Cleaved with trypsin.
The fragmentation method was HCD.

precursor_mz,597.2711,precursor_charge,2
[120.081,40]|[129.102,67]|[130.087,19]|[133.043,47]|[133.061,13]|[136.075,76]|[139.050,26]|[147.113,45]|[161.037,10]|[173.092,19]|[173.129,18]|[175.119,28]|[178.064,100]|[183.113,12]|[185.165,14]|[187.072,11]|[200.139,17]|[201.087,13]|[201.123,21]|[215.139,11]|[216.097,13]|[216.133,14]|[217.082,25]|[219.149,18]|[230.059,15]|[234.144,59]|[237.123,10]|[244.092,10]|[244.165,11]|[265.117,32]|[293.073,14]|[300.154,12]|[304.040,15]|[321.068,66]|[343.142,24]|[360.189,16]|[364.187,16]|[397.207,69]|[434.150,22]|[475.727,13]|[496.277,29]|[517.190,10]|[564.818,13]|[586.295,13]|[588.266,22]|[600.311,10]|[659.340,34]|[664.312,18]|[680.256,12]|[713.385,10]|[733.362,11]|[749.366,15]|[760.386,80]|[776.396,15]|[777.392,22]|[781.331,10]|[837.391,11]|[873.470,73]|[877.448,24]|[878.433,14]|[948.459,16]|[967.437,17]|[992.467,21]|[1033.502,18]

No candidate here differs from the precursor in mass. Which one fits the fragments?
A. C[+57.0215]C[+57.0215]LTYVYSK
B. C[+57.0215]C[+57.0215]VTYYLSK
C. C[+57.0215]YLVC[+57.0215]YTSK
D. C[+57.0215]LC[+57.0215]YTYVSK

A
The matched b and y ions number 10 for A, 5 for B, 3 for C and 6 for D.

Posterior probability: 99%
Peak labels: y6 at 760.386 | imm(Y) at 136.075 | y7 at 873.470 | y3 at 397.207 | y1-H2O at 129.102 | b2 at 321.068 | y2 at 234.144 | a1 at 133.043 | y1 at 147.113 | y5 at 659.340 | int TY at 265.117 | y4 at 496.277 | b3 at 434.150 | p-H2O(2+) at 588.266 | y1-NH3 at 130.087 | y8 at 1033.502 | int TYV at 364.187 | y2-H2O at 216.133 | a2 at 293.073 | b5-H2O at 680.256 | int LT at 215.139 | b4-H2O at 517.190 | int TY-CO at 237.123